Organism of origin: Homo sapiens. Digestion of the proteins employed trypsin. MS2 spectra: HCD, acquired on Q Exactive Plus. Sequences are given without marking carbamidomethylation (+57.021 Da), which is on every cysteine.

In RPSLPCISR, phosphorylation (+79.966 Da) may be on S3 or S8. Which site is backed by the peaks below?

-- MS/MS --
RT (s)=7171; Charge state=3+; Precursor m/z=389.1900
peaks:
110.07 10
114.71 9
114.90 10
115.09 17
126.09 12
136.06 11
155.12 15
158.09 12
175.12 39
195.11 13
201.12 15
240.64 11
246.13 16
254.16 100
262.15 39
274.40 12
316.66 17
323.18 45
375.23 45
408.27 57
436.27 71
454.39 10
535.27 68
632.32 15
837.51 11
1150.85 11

The site that agrees with y2+ at 262.15, y3+ at 375.23 and y4+ at 535.27 is S3 and not S8. The modification lies on S3, hence RPS[Phospho]LPCISR.

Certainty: firm, 99%
Fragment ions: y1-NH3+ = 158.09; y1+ = 175.12; int(IS) = 201.12; b2+ = 254.16; y2+ = 262.15; y5++ = 316.66; b3-H3PO4+ = 323.18; y3+ = 375.23; b4-H3PO4+ = 436.27; y4+ = 535.27; y5+ = 632.32